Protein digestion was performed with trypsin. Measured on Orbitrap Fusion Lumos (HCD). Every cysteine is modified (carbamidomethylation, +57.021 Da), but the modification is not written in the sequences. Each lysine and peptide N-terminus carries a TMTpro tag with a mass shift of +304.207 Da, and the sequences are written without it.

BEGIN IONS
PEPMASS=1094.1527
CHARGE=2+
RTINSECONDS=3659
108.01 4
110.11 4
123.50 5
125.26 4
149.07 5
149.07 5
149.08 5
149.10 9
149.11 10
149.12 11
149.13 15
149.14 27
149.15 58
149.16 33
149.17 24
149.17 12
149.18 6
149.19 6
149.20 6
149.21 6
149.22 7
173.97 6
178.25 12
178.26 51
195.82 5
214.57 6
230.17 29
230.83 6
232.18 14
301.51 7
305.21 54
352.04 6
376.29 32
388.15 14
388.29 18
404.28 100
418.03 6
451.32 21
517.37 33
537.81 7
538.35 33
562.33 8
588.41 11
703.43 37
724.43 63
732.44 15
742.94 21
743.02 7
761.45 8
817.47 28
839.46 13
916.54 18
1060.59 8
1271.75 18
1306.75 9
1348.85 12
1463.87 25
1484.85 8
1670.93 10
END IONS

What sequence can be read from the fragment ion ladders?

The precursor sits at m/z 1094.1527 with charge 2+, so the neutral mass is 2186.291 Da.

Here is the y series, read from the C-terminus and starting from water plus a proton (19.018):
y1 451.32: +432.30 = K(+304.21)
y2 538.35: +87.03 = S
y3 724.43: +186.08 = W
y4 839.46: +115.03 = D
y5 1271.75: +432.29 = K(+304.21)
y7 1484.85: +213.10 = a gap that fits N + V (order open)
y(n) 1670.93: +186.08 = a gap that fits W, or A + D, or E + G (order open)
Gap from the last y ion to MH+: 516.37 = a gap that fits L/I + V, after taking off the terminal +304.21 (order open)

b ions read from the N-terminal end; the starting point is a proton (1.007):
b1 404.28: +403.27 = V with the terminal +304.21
b2 517.37: +113.09 = L/I
b3 588.41: +71.04 = A
b4 703.43: +115.02 = D
b5 817.47: +114.04 = N
b6 916.54: +99.07 = V
b7 1348.85: +432.31 = K(+304.21)
b8 1463.87: +115.02 = D
MH+ - H2O - last b ion: 705.42 = a gap, not read here

The matched sequence, VIADNVKDWSK, has a theoretical mass of 2186.288 Da. The ladders do not distinguish L from I.

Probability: 99%
Fragment ions:
451.32  y1 +K
538.35  y2 +S
724.43  y3 +W
839.46  y4 +D
1271.75  y5 +K
1484.85  y7 +NV
742.94  y7^2
1670.93  y9 +AD
404.28  b1 +V
517.37  b2 +I
588.41  b3 +A
703.43  b4 +D
817.47  b5 +N
916.54  b6 +V
1348.85  b7 +K
1463.87  b8 +D
732.44  b8^2
376.29  a1
761.45  internal-DNVK
305.21  whole tag